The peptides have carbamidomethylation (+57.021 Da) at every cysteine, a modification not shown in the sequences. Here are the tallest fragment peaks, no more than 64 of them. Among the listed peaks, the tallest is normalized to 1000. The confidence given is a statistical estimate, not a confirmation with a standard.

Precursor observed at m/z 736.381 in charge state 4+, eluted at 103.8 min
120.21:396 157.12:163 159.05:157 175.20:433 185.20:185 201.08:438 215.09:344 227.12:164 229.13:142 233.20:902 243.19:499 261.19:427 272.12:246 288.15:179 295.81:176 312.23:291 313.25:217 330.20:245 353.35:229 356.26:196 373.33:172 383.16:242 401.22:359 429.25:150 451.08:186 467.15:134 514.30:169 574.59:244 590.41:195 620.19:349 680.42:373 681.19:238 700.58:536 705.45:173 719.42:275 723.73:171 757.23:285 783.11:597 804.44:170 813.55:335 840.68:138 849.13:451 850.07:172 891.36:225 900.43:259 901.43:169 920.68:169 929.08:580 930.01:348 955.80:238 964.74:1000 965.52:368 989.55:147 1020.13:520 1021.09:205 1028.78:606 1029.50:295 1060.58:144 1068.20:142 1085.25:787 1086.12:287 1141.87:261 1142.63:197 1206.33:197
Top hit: LFSALELLQACALIHDDVIDDSATRR - confident, 99%
Modified residues: only the fixed ones
Elemental formula: C127H208N36O42S
Matched intensity: 51%
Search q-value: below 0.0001
Fragment assignments: 120.21: imm(F) | 157.12: y1-H2O | 175.20: y1 | 233.20: a2 | 243.19: b2-H2O | 261.19: b2 | 295.81: y5++ | 330.20: b3-H2O | 353.35: y6++ | 401.22: b4-H2O | 514.30: b5-H2O | 574.59: y10++ | 590.41: y5 | 700.58: y12++ | 705.45: y6 | 757.23: y13++ | 804.44: y14-H2O++ or y21+++ | 813.55: y14++ | 849.13: y15++ | 929.08: y16++ | 964.74: y17++ | 1028.78: y18++ | 1085.25: y19++ | 1141.87: y20++ | 1206.33: y21++

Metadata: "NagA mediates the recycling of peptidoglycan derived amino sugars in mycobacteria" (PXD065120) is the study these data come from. Derived from Mycolicibacterium smegmatis. Whole-cell proteomics of Mycobacterium smegmatis wild type and a nagA deletion mutant grown in 7H9 medium to mid-exponential phase. The study asks how loss of the GlcNAc-6-P deacetylase NagA changes cell wall related protein abundance. Recorded for this sample: material: whole cells; medium: Middlebrook 7H9; time: mid-exponential phase (OD600 0.8); genotype: wild type. Proteolysis was carried out with trypsin. The mass spectrometer used for acquisition was Orbitrap Fusion. Expect fragment mass errors of up to 0.5 m/z.